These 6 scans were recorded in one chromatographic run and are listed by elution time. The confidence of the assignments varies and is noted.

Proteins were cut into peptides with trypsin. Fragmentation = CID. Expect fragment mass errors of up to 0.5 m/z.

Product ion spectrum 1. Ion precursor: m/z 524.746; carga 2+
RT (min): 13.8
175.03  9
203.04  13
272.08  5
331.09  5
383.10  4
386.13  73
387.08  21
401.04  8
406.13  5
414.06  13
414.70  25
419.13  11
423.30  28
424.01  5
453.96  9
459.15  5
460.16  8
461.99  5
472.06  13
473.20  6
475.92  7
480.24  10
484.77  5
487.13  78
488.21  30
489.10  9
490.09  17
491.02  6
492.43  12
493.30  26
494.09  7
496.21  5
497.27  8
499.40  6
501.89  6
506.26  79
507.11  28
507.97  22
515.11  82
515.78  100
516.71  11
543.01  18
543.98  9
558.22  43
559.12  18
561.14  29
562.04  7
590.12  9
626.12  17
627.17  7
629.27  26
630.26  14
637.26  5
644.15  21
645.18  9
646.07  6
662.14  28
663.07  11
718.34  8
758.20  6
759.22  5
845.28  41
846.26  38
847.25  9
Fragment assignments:
- 386.13: y3
- 487.13: y4
- 558.22: y5
- 629.27: y6
- 758.20: y7
- 845.28: y8
- 423.30: y8^2
- 203.04: b2
- 419.13: b4
- 490.09: b5
- 561.14: b6
- 662.14: b7
- 759.22: b8
- 401.04: b4-H2O
- 472.06: b5-H2O
- 644.15: b7-H2O
- 175.03: y1 or a2
- 515.11: precursor-H2O^2
- 387.08: y3+i
- 488.21: y4+i
- 491.02: b5+i
- 559.12: y5+i
- 562.04: b6+i
- 630.26: y6+i
- 645.18: b7-H2O+i
- 663.07: b7+i
Suggested sequence: TTSEAATPNR via the M+1 peak
Probability correct: 45%
Alternative assignments: TTSEAATPN(deam)R [35%]
Either deamidation, or the instrument picked a heavier isotope.
Neutral mass: 1047.477 Da (M+1 peak)

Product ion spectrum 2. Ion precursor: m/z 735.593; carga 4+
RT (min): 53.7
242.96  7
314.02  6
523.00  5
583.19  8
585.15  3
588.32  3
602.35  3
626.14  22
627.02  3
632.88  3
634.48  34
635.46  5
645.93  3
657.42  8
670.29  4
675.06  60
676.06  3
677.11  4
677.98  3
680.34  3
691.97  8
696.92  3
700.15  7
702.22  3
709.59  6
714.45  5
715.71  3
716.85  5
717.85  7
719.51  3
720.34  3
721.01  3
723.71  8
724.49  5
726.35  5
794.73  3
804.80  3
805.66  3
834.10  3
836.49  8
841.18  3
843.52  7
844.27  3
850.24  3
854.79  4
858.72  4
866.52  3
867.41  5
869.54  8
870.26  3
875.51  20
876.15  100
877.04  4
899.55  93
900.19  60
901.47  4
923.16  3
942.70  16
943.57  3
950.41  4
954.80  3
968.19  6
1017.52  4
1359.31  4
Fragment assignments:
- 634.48: y11^2
- 866.52: y15^2
- 942.70: y25^3
- 314.02: b3
- 836.49: b15^2
- 588.32: y5-H2O
- 876.15: y23^3 or b16-H2O^2
- 899.55: y24^3 or b24^3
Suggested sequence: LEAPDADELPRSDFDPGQDTYQHPPK via the M+1 peak
Probability correct: 90%
Cleavages seen: 4 of 25
Neutral mass: 2938.343 Da (M+1 peak)

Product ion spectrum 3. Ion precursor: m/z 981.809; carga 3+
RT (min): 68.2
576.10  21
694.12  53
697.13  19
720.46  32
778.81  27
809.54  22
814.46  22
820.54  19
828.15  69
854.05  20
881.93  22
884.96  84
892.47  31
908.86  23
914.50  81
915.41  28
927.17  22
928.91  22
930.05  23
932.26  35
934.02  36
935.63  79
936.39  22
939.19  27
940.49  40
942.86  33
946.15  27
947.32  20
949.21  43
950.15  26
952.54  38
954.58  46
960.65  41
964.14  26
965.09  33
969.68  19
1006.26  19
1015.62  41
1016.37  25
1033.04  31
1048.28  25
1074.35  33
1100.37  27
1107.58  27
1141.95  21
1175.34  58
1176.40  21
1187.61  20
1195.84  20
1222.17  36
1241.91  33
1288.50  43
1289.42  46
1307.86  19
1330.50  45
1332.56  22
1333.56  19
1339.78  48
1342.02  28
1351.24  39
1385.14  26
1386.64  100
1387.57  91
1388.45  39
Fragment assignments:
- 914.50: y9
- 1074.35: y10
- 1175.34: y11
- 1288.50: y12
- 694.12: y13^2
- 1339.78: y23^2
- 697.13: b12^2
- 778.81: b13^2
- 828.15: b14^2
- 884.96: b15^2
- 935.63: b16^2
- 1015.62: b17^2
- 1107.58: b19^2
- 814.46: b21^3
- 1385.14: b25^2
- 939.19: b8-H2O or y24^3
- 915.41: y9+i
- 1176.40: y11+i
Suggested sequence: AGHPFM(ox)WNEHLGYVLTC(cam)PSNLGTGLR
Probability correct: 75%
Alternative assignments: AGHPFM(ox)WN(deam)QHLGYVLTC(cam)PSNLGTGLR [5%]
The evidence is split between these peptides.
Neutral mass: 2942.405 Da

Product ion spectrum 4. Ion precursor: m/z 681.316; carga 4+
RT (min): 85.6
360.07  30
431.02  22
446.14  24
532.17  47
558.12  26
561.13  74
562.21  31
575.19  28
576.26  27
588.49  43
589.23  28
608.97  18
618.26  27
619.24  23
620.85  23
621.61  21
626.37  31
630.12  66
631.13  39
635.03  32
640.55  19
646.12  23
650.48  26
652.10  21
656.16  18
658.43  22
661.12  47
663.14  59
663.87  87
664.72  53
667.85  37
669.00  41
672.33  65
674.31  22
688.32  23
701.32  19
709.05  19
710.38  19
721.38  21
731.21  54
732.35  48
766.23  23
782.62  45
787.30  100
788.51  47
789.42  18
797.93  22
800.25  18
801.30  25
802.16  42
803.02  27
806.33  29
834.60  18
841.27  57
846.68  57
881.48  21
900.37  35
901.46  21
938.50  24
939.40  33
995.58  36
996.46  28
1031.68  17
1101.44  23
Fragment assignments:
- 360.07: y3
- 431.02: y4
- 532.17: y5
- 661.12: y6
- 846.68: y23^3
- 766.23: b7
- 1031.68: b19^2
Suggested sequence: AIMTYVSCFYHAFAGAEQAETAANR
Probability correct: 90%
Cleavages seen: 6 of 24
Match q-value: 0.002
Neutral mass: 2721.235 Da

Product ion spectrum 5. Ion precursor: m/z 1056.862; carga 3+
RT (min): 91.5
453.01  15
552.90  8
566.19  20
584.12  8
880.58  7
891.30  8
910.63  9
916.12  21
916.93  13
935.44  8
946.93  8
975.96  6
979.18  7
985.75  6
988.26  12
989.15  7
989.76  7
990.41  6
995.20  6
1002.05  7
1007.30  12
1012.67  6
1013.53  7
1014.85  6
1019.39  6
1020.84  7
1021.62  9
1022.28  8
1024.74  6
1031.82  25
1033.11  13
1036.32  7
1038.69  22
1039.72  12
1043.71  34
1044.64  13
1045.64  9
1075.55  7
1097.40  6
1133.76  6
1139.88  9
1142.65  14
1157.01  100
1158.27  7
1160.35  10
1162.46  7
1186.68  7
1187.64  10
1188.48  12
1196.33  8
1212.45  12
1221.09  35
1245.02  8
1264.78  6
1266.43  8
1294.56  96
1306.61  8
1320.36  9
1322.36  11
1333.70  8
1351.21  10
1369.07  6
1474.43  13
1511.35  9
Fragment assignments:
- 552.90: y11^2
- 891.30: y18^2
- 1013.53: y20^2
- 1187.64: y23^2
- 1142.65: b10
- 1160.35: b22^2
- 1511.35: b29^2
- 995.20: b18-H2O^2
- 1186.68: b23-H2O^2
Suggested sequence: INNPELLGQYMIDAGTEFGPGTAYGNALIK via the M+1 peak
Probability correct: 40%
Neutral mass: 3167.564 Da (M+1 peak)

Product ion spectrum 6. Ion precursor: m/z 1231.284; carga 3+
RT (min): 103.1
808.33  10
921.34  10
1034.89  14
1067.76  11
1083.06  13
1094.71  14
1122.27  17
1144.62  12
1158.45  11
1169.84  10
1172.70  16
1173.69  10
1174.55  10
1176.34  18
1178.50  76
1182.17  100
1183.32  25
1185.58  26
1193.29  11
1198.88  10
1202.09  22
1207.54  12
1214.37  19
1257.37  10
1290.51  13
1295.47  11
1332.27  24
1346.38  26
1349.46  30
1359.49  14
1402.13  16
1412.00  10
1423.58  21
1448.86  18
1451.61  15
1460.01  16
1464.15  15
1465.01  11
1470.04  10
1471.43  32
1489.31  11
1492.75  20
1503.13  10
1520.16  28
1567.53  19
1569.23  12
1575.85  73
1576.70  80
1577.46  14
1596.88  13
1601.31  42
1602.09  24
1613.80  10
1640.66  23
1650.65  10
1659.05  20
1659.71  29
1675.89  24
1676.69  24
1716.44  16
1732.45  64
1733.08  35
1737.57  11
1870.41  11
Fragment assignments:
- 1575.85: y27^2
- 1640.66: y28^2
- 1675.89: y29^2
- 1732.45: y30^2
- 921.34: b17^2
- 1402.13: b25^2
- 1520.16: b27^2
- 1601.31: b28^2
- 1659.05: b29^2
- 1182.17: b31^3
Suggested sequence: VQLAEPELEQAAHLIQALNNYEDVIHVYDNIE via the M+1 peak
Probability correct: 70%
Alternative assignments: VQLAEPELEQAAHLIQALNNYEDVIHVYDN(deam)IE [15%]
Either deamidation, or the instrument picked a heavier isotope.
Neutral mass: 3690.830 Da (M+1 peak)